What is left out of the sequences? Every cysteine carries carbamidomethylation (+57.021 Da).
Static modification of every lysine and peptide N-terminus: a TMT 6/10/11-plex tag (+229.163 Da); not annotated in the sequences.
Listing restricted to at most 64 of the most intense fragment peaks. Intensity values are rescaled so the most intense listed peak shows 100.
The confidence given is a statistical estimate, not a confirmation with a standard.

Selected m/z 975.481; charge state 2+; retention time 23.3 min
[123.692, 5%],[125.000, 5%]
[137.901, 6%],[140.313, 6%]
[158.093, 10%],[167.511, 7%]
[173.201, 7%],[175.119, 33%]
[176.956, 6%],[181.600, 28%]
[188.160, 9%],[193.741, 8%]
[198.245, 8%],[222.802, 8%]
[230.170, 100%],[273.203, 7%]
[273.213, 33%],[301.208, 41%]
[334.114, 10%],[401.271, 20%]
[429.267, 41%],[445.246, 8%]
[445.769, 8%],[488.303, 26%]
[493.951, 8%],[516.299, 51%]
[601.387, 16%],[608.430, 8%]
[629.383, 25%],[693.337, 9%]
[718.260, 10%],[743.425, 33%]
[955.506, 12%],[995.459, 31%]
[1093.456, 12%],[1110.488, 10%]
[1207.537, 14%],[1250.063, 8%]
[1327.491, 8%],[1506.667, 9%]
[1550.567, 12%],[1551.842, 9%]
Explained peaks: 230.170 [tag ion], 516.299 [b3], 301.208 [b1], 429.267 [b2], 175.119 [y1], 273.213 [a1], 743.425 [b5], 995.459 [y10], 488.303 [a3], 629.383 [b4], 401.271 [a2], 601.387 [a4], 1207.537 [y12], 1093.456 [y11-NH3], 955.506 [b7], 1110.488 [y11], 158.093 [y1-NH3], 693.337 [y6]
Rank 1: AQSLNPDASGSSCSLAR
Match probability: 0.99
Elemental formula: C75[13C]4H133N24[15N]O30S | Theoretical neutral mass: 1948.9475 Da | Bond coverage: 9 of 16 | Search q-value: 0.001 | From protein: Voltage-gated inwardly rectifying potassium channel KCNH2 (Kcnh2, O08962) | Location: 255-271 | Species: Rattus norvegicus | Precursor neutral mass: 1948.947 Da | Residues the ladder does not order: A8-S11, S12-A16

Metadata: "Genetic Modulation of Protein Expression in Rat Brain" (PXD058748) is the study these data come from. Biological source: Rattus norvegicus. Sample details: material: whole brain. Enzymatic digestion was performed using trypsin. Acquisition: HCD on Orbitrap Fusion.